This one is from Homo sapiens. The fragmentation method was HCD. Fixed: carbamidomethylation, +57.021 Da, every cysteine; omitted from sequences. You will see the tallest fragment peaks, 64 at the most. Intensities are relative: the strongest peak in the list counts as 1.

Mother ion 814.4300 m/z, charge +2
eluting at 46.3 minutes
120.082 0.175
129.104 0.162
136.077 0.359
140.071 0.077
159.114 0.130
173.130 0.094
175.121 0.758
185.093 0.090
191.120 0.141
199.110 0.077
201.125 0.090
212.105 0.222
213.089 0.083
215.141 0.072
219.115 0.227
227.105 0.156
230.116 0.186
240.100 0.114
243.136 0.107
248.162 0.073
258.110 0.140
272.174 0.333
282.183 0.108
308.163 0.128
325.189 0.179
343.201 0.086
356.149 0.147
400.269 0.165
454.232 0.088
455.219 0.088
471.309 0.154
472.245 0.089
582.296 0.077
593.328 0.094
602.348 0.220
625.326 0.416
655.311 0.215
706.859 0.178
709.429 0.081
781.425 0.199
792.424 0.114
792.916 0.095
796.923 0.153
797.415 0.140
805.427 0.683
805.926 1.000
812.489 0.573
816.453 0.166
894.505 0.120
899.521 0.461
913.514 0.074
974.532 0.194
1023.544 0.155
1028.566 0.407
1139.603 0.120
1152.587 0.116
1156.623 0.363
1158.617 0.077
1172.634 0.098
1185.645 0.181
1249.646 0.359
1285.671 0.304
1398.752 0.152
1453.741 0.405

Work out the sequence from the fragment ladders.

A neutral mass of 1626.845 Da follows from the precursor at m/z 814.4300 with charge 2+.

Reading the y ions from the C-terminus, with water plus a proton (19.018) as the start:
y1 175.121: +156.103 = R
y2 272.174: +97.053 = P
y3 400.269: +128.095 = K
y4 471.309: +71.040 = A
y5 602.348: +131.039 = M
y7 812.489: +210.141 = a gap that fits L/I + P (order open)
y8 899.521: +87.032 = S
y9 1028.566: +129.045 = E
y10 1156.623: +128.057 = Q
y11 1285.671: +129.048 = E
y12 1398.752: +113.081 = L/I
Gap from the last y ion to MH+: 229.10 = a gap that fits Q + T (order open)

Reading the b ions from the N-terminus, with a proton (1.007) as the start:
b2 230.116: +229.109 = a gap that fits Q + T (order open)
b3 343.201: +113.085 = L/I
b4 472.245: +129.044 = E
b(n) 1453.741: +981.496 = residues not identified by this step
The last b ion falls 156.10 short of MH+ minus water, which corresponds to R

Combined: {229.109}LEQES{210.141}MAKPR. These steps give only the mass of each gap. Read L as L or I.

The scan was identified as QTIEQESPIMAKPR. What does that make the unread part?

The gap of 229.109 is QT, calculated 229.106.
The gap of 210.141 is PI, calculated 210.137.
The whole peptide comes to 1626.840 Da, against 1626.845 measured.

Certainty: very high, 99%
Labelled peaks: 175.121 = y1, 272.174 = y2, 400.269 = y3, 471.309 = y4, 602.348 = y5, 812.489 = y7, 899.521 = y8, 1028.566 = y9, 1156.623 = y10, 1285.671 = y11, 1398.752 = y12, 230.116 = b2, 343.201 = b3, 472.245 = b4, 1453.741 = b13, 1139.603 = y10-NH3, 212.105 = b2-H2O, 213.089 = b2-NH3, 325.189 = b3-H2O, 454.232 = b4-H2O, 455.219 = b4-NH3, 582.296 = b5-H2O, 805.427 = p-H2O 2+, 805.926 = p-NH3 2+, 185.093 = internal SP, 215.141 = internal TI, 240.100 = internal EQ-H2O, 243.136 = internal IE, 258.110 = internal EQ